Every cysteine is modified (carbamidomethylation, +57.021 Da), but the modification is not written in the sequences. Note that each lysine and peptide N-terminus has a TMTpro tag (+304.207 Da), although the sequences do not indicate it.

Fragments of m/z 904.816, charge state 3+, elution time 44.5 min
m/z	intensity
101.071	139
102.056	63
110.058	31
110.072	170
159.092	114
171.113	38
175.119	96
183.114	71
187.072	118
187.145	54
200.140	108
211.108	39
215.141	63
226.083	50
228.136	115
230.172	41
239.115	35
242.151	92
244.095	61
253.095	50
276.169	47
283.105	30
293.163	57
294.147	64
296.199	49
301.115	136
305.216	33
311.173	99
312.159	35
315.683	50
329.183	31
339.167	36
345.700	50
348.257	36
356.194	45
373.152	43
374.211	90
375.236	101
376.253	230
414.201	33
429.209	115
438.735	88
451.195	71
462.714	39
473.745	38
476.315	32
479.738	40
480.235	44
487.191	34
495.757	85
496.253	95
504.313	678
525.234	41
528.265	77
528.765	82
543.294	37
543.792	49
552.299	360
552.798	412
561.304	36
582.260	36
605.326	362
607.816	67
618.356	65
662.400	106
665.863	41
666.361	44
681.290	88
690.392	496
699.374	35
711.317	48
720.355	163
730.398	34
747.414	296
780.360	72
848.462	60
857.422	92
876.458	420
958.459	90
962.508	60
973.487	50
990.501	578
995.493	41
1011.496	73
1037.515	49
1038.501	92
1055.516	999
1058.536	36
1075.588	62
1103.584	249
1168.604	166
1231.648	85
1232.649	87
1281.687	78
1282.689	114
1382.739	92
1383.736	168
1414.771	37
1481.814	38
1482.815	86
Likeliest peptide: AQWGENLQVTLIPTHDTEVTR, 99%
Elemental formula: C113[13C]7H191N31[15N]2O38 | Monoisotopic mass: 2711.4203 Da | Share of listed intensity explained: 74% | Bond coverage: 19 of 20 | Protein match: Microtubule-associated protein 1A (Map1a, Q9QYR6) | Protein positions: 2718-2738 | Protein's organism: Mus musculus | Observed mass: 2711.426 Da
Ions assigned:
y1: 175.119
y2: 276.169
y3: 375.236
y5: 605.326
y6: 720.355
y7: 857.422
y7 2+: 429.209
y8: 958.459
y8 2+: 479.738
y9: 1055.516
y9 2+: 528.265
y10: 1168.604
y11: 1281.687
y12: 1382.739
y13: 1481.814
b1: 376.253
b2: 504.313
b3: 690.392
b4: 747.414
b5: 876.458
b6: 990.501
b7: 1103.584
b8: 1231.648
y9-H2O: 1037.515
y9-NH3: 1038.501
b6-NH3: 973.487
a1: 348.257
a2: 476.315
a3: 662.400
a5: 848.462
a6: 962.508
a7: 1075.588
int GE: 187.072
int TL-CO: 187.145
int NL-CO: 200.140
int TL: 215.141
int EN-H2O: 226.083
int NL: 228.136
int TH: 239.115
int LQ: 242.151
int EN: 244.095
int HD: 253.095
int GEN-H2O: 283.105
int GEN: 301.115
int QVT-H2O: 311.173
int QVT: 329.183
int NLQ: 356.194
int WGE: 373.152
int GENL: 414.201
int PTHD: 451.195
int PTHDTE: 681.290
imm. Q: 101.071
imm. E: 102.056
imm. H: 110.072
imm. W: 159.092
intact tag: 305.216
y8 2+ M+1: 480.235
y9 2+ M+1: 528.765
b8 M+1: 1232.649
y11 M+1: 1282.689

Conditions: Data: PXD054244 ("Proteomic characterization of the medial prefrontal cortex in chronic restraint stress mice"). The origin of the sample is Mus musculus. Recorded for this sample: material: medial prefrontal cortex. Protein cleavage by trypsin. Which instrument? Orbitrap Fusion Lumos.